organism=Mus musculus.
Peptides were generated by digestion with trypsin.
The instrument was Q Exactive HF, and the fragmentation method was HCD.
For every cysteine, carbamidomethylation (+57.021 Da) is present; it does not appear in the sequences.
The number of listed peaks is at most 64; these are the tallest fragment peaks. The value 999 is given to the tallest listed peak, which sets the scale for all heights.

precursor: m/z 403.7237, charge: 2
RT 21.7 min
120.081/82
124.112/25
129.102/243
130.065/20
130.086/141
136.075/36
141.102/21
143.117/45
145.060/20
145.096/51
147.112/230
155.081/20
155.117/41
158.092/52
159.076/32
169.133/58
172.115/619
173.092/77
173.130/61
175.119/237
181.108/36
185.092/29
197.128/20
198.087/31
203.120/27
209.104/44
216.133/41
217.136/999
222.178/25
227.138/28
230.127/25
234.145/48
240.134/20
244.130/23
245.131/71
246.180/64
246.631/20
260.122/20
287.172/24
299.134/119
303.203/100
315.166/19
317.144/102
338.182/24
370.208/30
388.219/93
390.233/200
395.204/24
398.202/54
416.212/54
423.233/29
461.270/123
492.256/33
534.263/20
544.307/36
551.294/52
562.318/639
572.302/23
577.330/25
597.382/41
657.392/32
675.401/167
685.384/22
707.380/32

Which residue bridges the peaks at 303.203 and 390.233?
Gap of 87.030 observed, consistent with residue mass 87.032 for serine (S).

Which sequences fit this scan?
MITASGVK
Assignment confidence: 0.99
Could also be: none in contention

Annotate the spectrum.
147.112 → y1+ +K
246.180 → y2+ +V
303.203 → y3+ +G
390.233 → y4+ +S
461.270 → y5+ +A
562.318 → y6+ +T
675.401 → y7+ +I
245.131 → b2+ +MI
129.102 → y1-H2O+
130.086 → y1-NH3+
544.307 → y6-H2O+
657.392 → y7-H2O+
217.136 → a2+
145.060 → internal-SG
145.096 → internal-TA-CO
155.081 → internal-TA-H2O
159.076 → internal-AS
173.092 → internal-TA
244.130 → internal-SGV
260.122 → internal-TAS
315.166 → internal-ASGV
317.144 → internal-TASG

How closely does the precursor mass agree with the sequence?
The m/z should be 403.7257 in theory, so the error is -4.9 ppm.